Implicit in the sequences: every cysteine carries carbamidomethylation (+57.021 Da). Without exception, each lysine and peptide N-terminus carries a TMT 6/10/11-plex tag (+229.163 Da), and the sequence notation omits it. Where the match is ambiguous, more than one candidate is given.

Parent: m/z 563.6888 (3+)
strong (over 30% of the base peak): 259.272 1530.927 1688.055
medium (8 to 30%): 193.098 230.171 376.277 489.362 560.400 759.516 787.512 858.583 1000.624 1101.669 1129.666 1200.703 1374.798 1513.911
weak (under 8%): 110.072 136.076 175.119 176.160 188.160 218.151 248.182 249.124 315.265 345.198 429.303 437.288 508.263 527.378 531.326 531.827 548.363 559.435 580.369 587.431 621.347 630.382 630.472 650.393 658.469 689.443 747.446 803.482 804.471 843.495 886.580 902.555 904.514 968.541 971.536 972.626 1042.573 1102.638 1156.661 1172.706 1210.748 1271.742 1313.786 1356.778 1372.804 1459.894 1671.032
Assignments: y_1 (376.277); y_2 (489.362); y_3 (560.400); y_4 (689.443); y_5 (803.482); y_6 (902.555); y_8 (1102.638); b_1 (587.431); b_2 (658.469); b_3 (787.512); b_4 (886.580); b_5 (1000.624); b_6 (1129.666); b_7 (1200.703); b_8 (1313.786); a_1 (559.435); a_2 (630.472); a_3 (759.516); a_4 (858.583); a_5 (972.626); a_6 (1101.669); a_7 (1172.706); intact tag (230.171)
First choice: KAEVNEAIK (99%)
Elemental formula: C67[13C]12H136N15[15N]3O21; Precursor mass error: +0.3 ppm; Explained intensity: 45%; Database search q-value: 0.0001; Protein's organism: Bacillus subtilis; Precursor neutral mass: 1688.045 Da; Residues the ladder does not order: none

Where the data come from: The sample analysed here came from Bacillus subtilis PY79. Experimental condition: strain: PY79; material: mature spores; extract: high pH reversed-phase peptide fraction; fraction: 4. The enzyme used for digestion was trypsin. Analysis was carried out on Orbitrap Fusion.